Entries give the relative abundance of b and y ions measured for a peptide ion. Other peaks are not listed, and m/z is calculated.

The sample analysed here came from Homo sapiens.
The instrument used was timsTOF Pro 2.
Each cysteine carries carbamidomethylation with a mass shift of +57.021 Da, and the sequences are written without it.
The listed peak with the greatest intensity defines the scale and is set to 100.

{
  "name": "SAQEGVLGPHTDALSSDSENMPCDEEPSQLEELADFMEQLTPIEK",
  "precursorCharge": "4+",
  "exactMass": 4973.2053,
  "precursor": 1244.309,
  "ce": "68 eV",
  "moz": [276.155, 389.239, 416.178, 486.292, 572.267, 587.340, 685.352, 700.424, 742.373, 828.483, 832.416, 833.389, 957.525, 998.448, 1063.968, 1088.566, 1112.495, 1192.559, 1235.634, 1238.594, 1263.596, 1350.661, 1376.680, 1424.649, 1427.593, 1490.169, 1534.782, 1663.825, 1665.771, 1720.722, 1752.803, 1792.867, 1812.783, 1995.889],
  "intensity": [34, 30, 29, 100, 18, 61, 61, 61, 42, 36, 6, 49, 28, 17, 36, 35, 39, 35, 31, 36, 29, 37, 42, 6, 16, 24, 29, 17, 26, 35, 6, 6, 20, 17],
  "ion": ["y2+", "y3+", "b4+", "y4+", "b6+", "y5+", "b7+", "y6+", "b8+", "y7+", "y14++", "b17++", "y8+", "b20++", "b21++", "y9+", "b22++", "b12+", "y10+", "y21++", "b13+", "y11+", "b14+", "y24++", "b27++", "y25++", "y13+", "y14+", "b17+", "b32++", "b18+", "y15+", "b34++", "b20+"]
}

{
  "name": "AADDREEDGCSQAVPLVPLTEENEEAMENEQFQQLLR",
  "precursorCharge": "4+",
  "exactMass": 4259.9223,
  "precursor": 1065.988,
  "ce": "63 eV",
  "moz": [175.119, 288.203, 373.135, 401.287, 529.346, 560.204, 657.404, 658.279, 667.749, 703.268, 718.354, 752.802, 787.322, 804.473, 818.393, 857.870, 902.349, 907.405, 932.531, 959.370, 1061.574, 1119.401, 1175.617, 1206.433, 1224.571, 1304.659, 1379.174, 1405.528, 1435.700, 1504.597, 1506.737, 1635.780, 1729.236, 1813.802, 1878.865],
  "intensity": [62, 35, 51, 26, 31, 34, 40, 5, 55, 76, 32, 52, 11, 29, 34, 24, 27, 29, 19, 32, 21, 31, 47, 42, 37, 19, 100, 20, 6, 25, 14, 15, 34, 5, 12],
  "ion": ["y1+", "y2+", "b4+", "y3+", "y4+", "b10++", "y5+", "b6+", "b12++", "b13++", "y11++", "b14++", "b7+", "y6+", "y13++", "b16++", "b8+", "b17++", "y7+", "b9+", "y8+", "b10+", "y9+", "b11+", "y20++", "y10+", "y23++", "b13+", "y11+", "b14+", "y12+", "y13+", "b31++", "b17+", "y15+"]
}

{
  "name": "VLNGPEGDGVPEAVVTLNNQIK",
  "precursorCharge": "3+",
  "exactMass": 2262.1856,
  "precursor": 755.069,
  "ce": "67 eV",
  "moz": [213.160, 260.197, 327.203, 384.224, 388.255, 502.298, 610.320, 616.341, 663.375, 667.341, 729.425, 782.368, 830.473, 839.389, 929.541, 938.458, 1028.610, 1099.647, 1164.553, 1228.690, 1235.590, 1325.742],
  "intensity": [31, 39, 34, 43, 37, 66, 25, 21, 37, 30, 100, 31, 71, 28, 22, 26, 79, 47, 17, 5, 7, 5],
  "ion": ["b2+", "y2+", "b3+", "b4+", "y3+", "y4+", "b6+", "y5+", "y12++", "b7+", "y6+", "b8+", "y7+", "b9+", "y8+", "b10+", "y9+", "y10+", "b12+", "y11+", "b13+", "y12+"]
}